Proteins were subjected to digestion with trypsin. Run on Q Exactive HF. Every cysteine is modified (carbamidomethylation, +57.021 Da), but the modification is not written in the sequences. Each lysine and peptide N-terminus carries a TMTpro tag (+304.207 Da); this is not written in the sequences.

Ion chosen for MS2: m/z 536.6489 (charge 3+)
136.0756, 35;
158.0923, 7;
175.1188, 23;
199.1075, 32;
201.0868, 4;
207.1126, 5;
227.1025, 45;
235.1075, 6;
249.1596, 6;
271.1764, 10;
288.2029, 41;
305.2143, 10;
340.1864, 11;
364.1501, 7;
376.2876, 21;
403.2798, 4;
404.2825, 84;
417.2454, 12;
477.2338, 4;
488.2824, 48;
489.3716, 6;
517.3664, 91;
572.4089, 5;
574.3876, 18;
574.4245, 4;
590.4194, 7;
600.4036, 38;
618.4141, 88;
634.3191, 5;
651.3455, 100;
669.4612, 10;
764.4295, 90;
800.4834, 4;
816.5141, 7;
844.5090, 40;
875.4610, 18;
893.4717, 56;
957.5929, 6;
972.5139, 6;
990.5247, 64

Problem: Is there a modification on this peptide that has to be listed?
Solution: No, none to report.

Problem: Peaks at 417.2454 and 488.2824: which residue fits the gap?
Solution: Taking the difference yields 71.0370, in agreement with alanine (A), residue mass 71.0371.

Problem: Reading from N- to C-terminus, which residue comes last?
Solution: Arginine [R].

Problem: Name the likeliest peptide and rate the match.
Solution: VLTPELYAELR (confidence 99%)

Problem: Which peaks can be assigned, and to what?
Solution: imm. Y at 136.0756, y1-NH3 at 158.0923, y1 at 175.1188, TP internal at 199.1075, AE internal at 201.0868, YA-CO internal at 207.1126, PE internal at 227.1025, YA internal at 235.1075, y2-NH3 at 271.1764, y2 at 288.2029, cleaved tag at 305.2143, PEL internal at 340.1864, YAE internal at 364.1501, a1 at 376.2876, b1 at 404.2825, y3 at 417.2454, ELYA internal at 477.2338, y4 at 488.2824, a2 at 489.3716, b2 at 517.3664, a3 at 590.4194, b3-H2O at 600.4036, b3 at 618.4141, y5-NH3 at 634.3191, y5 at 651.3455, y6 at 764.4295, a5 at 816.5141, b5 at 844.5090, y7-H2O at 875.4610, y7 at 893.4717, b6 at 957.5929, y8-H2O at 972.5139, y8 at 990.5247